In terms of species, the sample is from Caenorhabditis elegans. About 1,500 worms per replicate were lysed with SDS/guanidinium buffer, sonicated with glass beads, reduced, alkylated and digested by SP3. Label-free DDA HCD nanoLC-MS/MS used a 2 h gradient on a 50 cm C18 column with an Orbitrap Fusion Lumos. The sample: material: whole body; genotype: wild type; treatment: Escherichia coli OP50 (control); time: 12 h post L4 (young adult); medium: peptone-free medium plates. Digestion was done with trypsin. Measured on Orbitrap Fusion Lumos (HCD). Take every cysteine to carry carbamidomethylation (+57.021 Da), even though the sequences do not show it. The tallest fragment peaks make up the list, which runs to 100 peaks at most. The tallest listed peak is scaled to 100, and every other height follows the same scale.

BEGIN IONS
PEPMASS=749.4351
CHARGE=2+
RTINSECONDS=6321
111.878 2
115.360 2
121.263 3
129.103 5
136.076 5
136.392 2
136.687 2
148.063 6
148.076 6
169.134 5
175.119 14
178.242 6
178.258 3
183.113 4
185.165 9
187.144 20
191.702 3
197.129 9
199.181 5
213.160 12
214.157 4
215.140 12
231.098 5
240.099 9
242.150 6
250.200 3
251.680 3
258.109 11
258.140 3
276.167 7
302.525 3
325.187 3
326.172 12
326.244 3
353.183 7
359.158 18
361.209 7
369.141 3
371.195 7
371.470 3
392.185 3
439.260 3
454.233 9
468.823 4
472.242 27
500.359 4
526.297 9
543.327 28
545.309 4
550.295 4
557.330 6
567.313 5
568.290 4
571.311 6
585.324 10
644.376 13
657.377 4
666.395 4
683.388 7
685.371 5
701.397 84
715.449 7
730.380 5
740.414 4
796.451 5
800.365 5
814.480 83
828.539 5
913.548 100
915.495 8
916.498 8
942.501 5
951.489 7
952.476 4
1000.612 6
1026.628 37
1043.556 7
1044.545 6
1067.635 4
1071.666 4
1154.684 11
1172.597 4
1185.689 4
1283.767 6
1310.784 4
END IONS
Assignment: LTEQIVIGTPGITR, 99%
Mods: none | Formula: C66H116N18O21 | Calculated monoisotopic mass: 1496.8562 Da | Error: -0.4 ppm | Matched intensity: 71% | Bonds covered: 10 of 13 | Protein's organism: Caenorhabditis elegans | Order not shown by the fragments: L1-T2, P10-I12
Fragment matches: 913.548 y9, 701.397 y7, 814.480 y8, 1026.628 y10, 543.327 y5, 472.242 b4, 187.144 a2, 359.158 TEQ internal, 175.119 y1, 644.376 y6, 215.140 b2, 326.172 b3-H2O, 213.160 IV internal, 258.109 EQ internal, 1154.684 y11, 585.324 b5, 197.129 b2-H2O, 240.099 EQ-H2O internal, 185.165 IV-CO internal, 526.297 y5-NH3, 454.233 b4-H2O, 276.167 y2, 371.195 EQI internal, 353.183 EQI-H2O internal, 683.388 y7-H2O, 242.150 QI internal, 557.330 a5, 231.098 TE internal, 567.313 b5-H2O, 214.157 QI-CO internal, 326.244 IVI internal